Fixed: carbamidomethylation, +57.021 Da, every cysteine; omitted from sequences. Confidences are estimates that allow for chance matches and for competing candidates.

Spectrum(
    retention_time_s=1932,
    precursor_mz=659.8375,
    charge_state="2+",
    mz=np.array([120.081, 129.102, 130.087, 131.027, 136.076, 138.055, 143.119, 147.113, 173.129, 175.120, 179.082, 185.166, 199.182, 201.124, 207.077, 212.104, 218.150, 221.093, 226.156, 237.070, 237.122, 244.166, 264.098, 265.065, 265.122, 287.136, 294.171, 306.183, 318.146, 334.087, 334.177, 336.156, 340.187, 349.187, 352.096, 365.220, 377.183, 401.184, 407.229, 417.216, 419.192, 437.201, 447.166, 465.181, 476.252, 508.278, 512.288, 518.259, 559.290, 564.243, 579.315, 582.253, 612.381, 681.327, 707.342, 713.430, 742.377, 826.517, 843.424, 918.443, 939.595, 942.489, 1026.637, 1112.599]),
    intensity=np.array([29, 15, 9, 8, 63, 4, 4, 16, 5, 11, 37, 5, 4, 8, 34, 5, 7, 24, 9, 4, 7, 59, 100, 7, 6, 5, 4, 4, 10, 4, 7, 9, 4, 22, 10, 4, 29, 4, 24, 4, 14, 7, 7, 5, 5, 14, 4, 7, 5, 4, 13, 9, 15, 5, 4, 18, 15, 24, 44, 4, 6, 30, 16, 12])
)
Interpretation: [Carbamyl]-YGLVTYATYPK
Conf.: 0.85
Precursor mass error: -0.0 ppm
Explained intensity: 65%
Backbone bonds with an ion: 10 of 10
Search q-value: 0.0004
Protein: Complement factor B (CFB, P00751)
Organism: Homo sapiens
Labelled peaks: 147.113 (y1); 244.166 (y2); 407.229 (y3); 508.278 (y4); 579.315 (y5); 742.377 (y6); 843.424 (y7); 942.489 (y8); 1112.599 (y10); 207.077 (b1); 264.098 (b2); 377.183 (b3); 476.252 (b4); 129.102 (y1-H2O); 130.087 (y1-NH3); 226.156 (y2-H2O); 559.290 (b5-H2O); 179.082 (a1); 349.187 (a3); 173.129 (int(VT-CO)); 201.124 (int(VT)); 318.146 (int(TYA-H2O)); 336.156 (int(TYA)); 437.201 (int(TYAT)); 136.076 (imm Y)

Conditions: Origin (species): Homo sapiens. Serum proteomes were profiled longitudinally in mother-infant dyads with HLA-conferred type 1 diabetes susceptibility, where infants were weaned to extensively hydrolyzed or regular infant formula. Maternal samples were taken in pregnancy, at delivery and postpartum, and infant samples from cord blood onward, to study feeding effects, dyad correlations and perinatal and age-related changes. Conditions of this sample: material: serum; clinical group: HLA-conferred type 1 diabetes risk. Proteins were digested with trypsin. Instrument: Q Exactive HF, HCD.